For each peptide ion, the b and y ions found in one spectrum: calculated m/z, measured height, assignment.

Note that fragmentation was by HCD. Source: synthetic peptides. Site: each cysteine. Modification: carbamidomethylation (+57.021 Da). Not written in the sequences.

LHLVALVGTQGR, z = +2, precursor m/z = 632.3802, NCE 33
175.119 ... 0.03 (y1)
232.140 ... 0.02 (y2)
251.150 ... 1.00 (b2)
360.199 ... 0.02 (y3)
364.234 ... 0.54 (b3)
461.247 ... 0.03 (y4)
463.303 ... 0.09 (b4)
518.268 ... 0.18 (y5)
534.340 ... 0.10 (b5)
575.838 ... 0.15 (y11(2+))
617.337 ... 0.17 (y6)
647.424 ... 0.06 (b6)
730.421 ... 0.18 (y7)
746.492 ... 0.02 (b7)
801.458 ... 0.44 (y8)
900.526 ... 0.52 (y9)
1013.610 ... 0.62 (y10)
1150.669 ... 0.01 (y11)

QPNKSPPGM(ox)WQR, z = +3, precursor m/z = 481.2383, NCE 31
175.119 ... 0.36 (y1)
226.119 ... 0.23 (b2)
245.132 ... 0.13 (y3(2+))
303.178 ... 0.21 (y2)
318.650 ... 0.04 (y4(2+))
395.687 ... 0.33 (y6(2+))
444.213 ... 0.96 (y7(2+))
487.729 ... 0.04 (y8(2+))
489.257 ... 0.83 (y3)
608.798 ... 0.05 (y10(2+))
636.292 ... 0.29 (y4)
657.325 ... 0.07 (y11(2+))
693.314 ... 0.66 (y5)
790.366 ... 1.00 (y6)
887.419 ... 0.19 (y7)
974.451 ... 0.05 (y8)

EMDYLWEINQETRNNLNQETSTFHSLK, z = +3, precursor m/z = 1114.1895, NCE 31
347.229 ... 0.08 (y3)
376.117 ... 0.34 (b3)
484.288 ... 0.10 (y4)
539.181 ... 0.20 (b4)
652.265 ... 0.12 (b5)
819.436 ... 0.09 (y7)
920.484 ... 0.09 (y8)
945.477 ... 0.24 (y16(2+))
1009.998 ... 0.19 (y17(2+))
1049.526 ... 0.23 (y9)
1131.049 ... 0.69 (y19(2+))
1177.585 ... 0.08 (y10)
1187.591 ... 0.55 (y20(2+))
1252.112 ... 0.69 (y21(2+))
1291.628 ... 0.22 (y11)
1345.152 ... 1.00 (y22(2+))
1401.694 ... 0.27 (y23(2+))

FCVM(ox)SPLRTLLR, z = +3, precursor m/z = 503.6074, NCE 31
175.119 ... 0.05 (y1)
288.203 ... 0.01 (y2)
308.106 ... 0.19 (b2)
329.722 ... 0.01 (y5(2+))
386.264 ... 0.01 (y6(2+))
401.287 ... 0.01 (y3)
407.175 ... 0.01 (b3)
434.790 ... 0.03 (y7(2+))
478.306 ... 0.12 (y8(2+))
502.335 ... 0.01 (y4)
551.824 ... 0.33 (y9(2+))
554.210 ... 0.01 (b4)
601.358 ... 1.00 (y10(2+))
681.373 ... 0.62 (y11(2+))

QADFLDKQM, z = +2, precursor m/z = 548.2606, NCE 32
150.058 ... 0.76 (y1)
200.103 ... 0.53 (b2)
261.123 ... 0.06 (y4(2+))
278.117 ... 0.68 (y2)
315.130 ... 0.24 (b3)
317.665 ... 0.03 (y5(2+))
391.199 ... 0.07 (y6(2+))
406.212 ... 0.61 (y3)
409.706 ... 0.13 (b7(2+))
462.198 ... 0.11 (b4)
473.735 ... 0.20 (b8(2+))
521.239 ... 1.00 (y4)
575.282 ... 0.09 (b5)
634.323 ... 0.76 (y5)
690.309 ... 0.12 (b6)
781.391 ... 0.36 (y6)
818.404 ... 0.54 (b7)
896.418 ... 0.45 (y7)
946.463 ... 0.11 (b8)
967.455 ... 0.17 (y8)

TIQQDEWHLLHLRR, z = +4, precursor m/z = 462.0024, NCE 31
175.119 ... 0.46 (y1)
215.139 ... 0.36 (b2)
222.656 ... 0.02 (y3(2+))
291.185 ... 0.13 (y4(2+))
315.535 ... 0.09 (y7(3+))
343.198 ... 0.06 (b3)
347.727 ... 0.23 (y5(2+))
377.561 ... 0.19 (y8(3+))
404.269 ... 0.51 (y6(2+))
420.576 ... 0.08 (y9(3+))
458.918 ... 0.22 (y10(3+))
471.256 ... 0.02 (b4)
472.799 ... 0.98 (y7(2+))
501.604 ... 0.05 (y11(3+))
544.290 ... 0.11 (y12(3+))
565.838 ... 0.87 (y8(2+))
581.363 ... 0.04 (y4)
581.985 ... 0.02 (y13(3+))
630.360 ... 0.50 (y9(2+))
687.873 ... 1.00 (y10(2+))
694.447 ... 0.03 (y5)
751.902 ... 0.28 (y11(2+))
757.891 ... 0.03 (b12(2+))
815.932 ... 0.04 (y12(2+))

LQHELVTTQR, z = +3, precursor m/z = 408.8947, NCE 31
175.119 ... 0.16 (y1)
202.616 ... 0.03 (y3(2+))
242.150 ... 0.02 (b2)
253.140 ... 0.04 (y4(2+))
254.629 ... 0.05 (b4(2+))
303.178 ... 0.14 (y2)
311.171 ... 0.07 (b5(2+))
379.209 ... 0.12 (b3)
404.225 ... 0.39 (y3)
492.267 ... 0.03 (y8(2+))
505.273 ... 1.00 (y4)
508.251 ... 0.31 (b4)
604.341 ... 0.16 (y5)
621.336 ... 0.31 (b5)
717.425 ... 0.05 (y6)
720.404 ... 0.08 (b6)
846.468 ... 0.04 (y7)

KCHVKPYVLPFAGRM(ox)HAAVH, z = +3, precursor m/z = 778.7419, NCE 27
156.077 ... 1.00 (y1)
255.145 ... 0.17 (y2)
289.133 ... 0.08 (b2)
326.182 ... 0.07 (y3)
397.219 ... 0.04 (y4)
426.192 ... 0.08 (b3)
525.260 ... 0.26 (b4)
563.315 ... 0.20 (b9(2+))
605.301 ... 0.15 (y11(2+))
653.355 ... 0.16 (b5)
661.843 ... 0.03 (y12(2+))
685.376 ... 0.03 (b11(2+))
841.435 ... 0.39 (y15(2+))
905.483 ... 0.29 (y16(2+))
955.017 ... 0.11 (y17(2+))
1005.022 ... 0.04 (b17(2+))
1012.540 ... 0.04 (b8)
1023.546 ... 0.15 (y18(2+))
1040.540 ... 0.16 (b18(2+))
1090.074 ... 0.54 (b19(2+))
1103.562 ... 0.03 (y19(2+))
1125.624 ... 0.06 (b9)
1209.595 ... 0.10 (y11)

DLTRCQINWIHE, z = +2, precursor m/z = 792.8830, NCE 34
148.060 ... 0.02 (y1)
229.118 ... 0.03 (b2)
285.119 ... 1.00 (y2)
330.166 ... 0.01 (b3)
387.682 ... 0.02 (b6(2+))
398.203 ... 0.09 (y3)
444.224 ... 0.02 (b7(2+))
470.238 ... 0.01 (y7(2+))
486.267 ... 0.03 (b4)
501.245 ... 0.05 (b8(2+))
584.283 ... 0.02 (y4)
594.285 ... 0.10 (b9(2+))
628.304 ... 0.02 (y9(2+))
646.298 ... 0.02 (b5)
650.827 ... 0.01 (b10(2+))
678.828 ... 0.01 (y10(2+))
698.326 ... 0.03 (y5)
719.356 ... 0.06 (b11(2+))
735.370 ... 0.03 (y11(2+))
774.356 ... 0.06 (b6)
811.410 ... 0.01 (y6)
887.440 ... 0.07 (b7)
939.468 ... 0.01 (y7)
1001.483 ... 0.22 (b8)
1099.499 ... 0.01 (y8)
1187.563 ... 0.18 (b9)
1300.647 ... 0.20 (b10)

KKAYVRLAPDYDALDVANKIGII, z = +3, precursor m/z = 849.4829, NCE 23
129.102 ... 0.24 (b2(2+))
132.102 ... 0.17 (y1)
245.186 ... 0.13 (y2)
257.197 ... 0.14 (b2)
302.207 ... 0.07 (y3)
414.271 ... 0.03 (y8(2+))
415.292 ... 0.09 (y4)
465.798 ... 0.21 (b8(2+))
543.386 ... 0.08 (y5)
571.838 ... 0.27 (b10(2+))
653.369 ... 0.14 (b11(2+))
657.429 ... 0.27 (y6)
710.883 ... 0.39 (b12(2+))
728.466 ... 0.50 (y7)
746.401 ... 0.61 (b13(2+))
802.943 ... 0.97 (b14(2+))
808.930 ... 0.09 (y15(2+))
827.535 ... 0.23 (y8)
860.457 ... 1.00 (b15(2+))
900.991 ... 0.04 (y17(2+))
909.991 ... 0.82 (b16(2+))
930.588 ... 0.11 (b8)
942.562 ... 0.44 (y9)
945.510 ... 0.49 (b17(2+))
1002.531 ... 0.23 (b18(2+))
1028.575 ... 0.04 (y19(2+))
1055.646 ... 0.12 (y10)
1066.579 ... 0.20 (b19(2+))
1110.107 ... 0.05 (y20(2+))
1123.121 ... 0.21 (b20(2+))
1126.683 ... 0.08 (y11)
1145.626 ... 0.28 (y21(2+))
1151.631 ... 0.32 (b21(2+))
1208.173 ... 0.27 (b22(2+))
1209.673 ... 0.18 (y22(2+))

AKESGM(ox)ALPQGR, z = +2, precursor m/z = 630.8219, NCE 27
175.119 ... 0.03 (y1)
200.139 ... 0.38 (b2)
232.140 ... 0.06 (y2)
329.182 ... 0.25 (b3)
416.214 ... 0.07 (b4)
457.252 ... 1.00 (y4)
473.235 ... 0.05 (b5)
570.336 ... 0.16 (y5)
595.303 ... 0.21 (y11(2+))
620.271 ... 0.08 (b6)
641.373 ... 0.19 (y6)
691.308 ... 0.07 (b7)
788.408 ... 0.05 (y7)
804.392 ... 0.47 (b8)
845.430 ... 0.21 (y8)
932.462 ... 0.39 (y9)
1029.503 ... 0.04 (b10)
1061.504 ... 0.61 (y10)

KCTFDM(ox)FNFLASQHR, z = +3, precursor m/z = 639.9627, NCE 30
175.119 ... 0.13 (y1)
264.138 ... 0.03 (y4(2+))
289.133 ... 0.02 (b2)
299.656 ... 0.09 (y5(2+))
312.178 ... 0.06 (y2)
356.198 ... 0.05 (y6(2+))
390.181 ... 0.02 (b3)
400.159 ... 0.07 (b6(2+))
429.733 ... 0.06 (y7(2+))
440.236 ... 0.08 (y3)
486.754 ... 0.02 (y8(2+))
527.268 ... 0.35 (y4)
530.715 ... 0.09 (b8(2+))
537.249 ... 0.02 (b4)
598.306 ... 1.00 (y5)
604.249 ... 0.19 (b9(2+))
652.276 ... 0.14 (b5)
711.390 ... 0.49 (y6)
799.311 ... 0.17 (b6)
815.378 ... 0.02 (y13(2+))
858.458 ... 0.26 (y7)
895.393 ... 0.03 (y14(2+))
946.380 ... 0.08 (b7)
972.501 ... 0.11 (y8)
1060.423 ... 0.17 (b8)
1119.569 ... 0.03 (y9)
1207.491 ... 0.13 (b9)

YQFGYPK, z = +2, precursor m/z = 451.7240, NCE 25
147.113 ... 0.03 (y1)
244.166 ... 0.34 (y2)
292.129 ... 0.38 (b2)
370.192 ... 0.03 (y6(2+))
407.229 ... 0.03 (y3)
439.198 ... 0.02 (b3)
464.250 ... 0.14 (y4)
496.219 ... 0.02 (b4)
611.319 ... 1.00 (y5)
659.282 ... 0.01 (b5)
739.377 ... 0.18 (y6)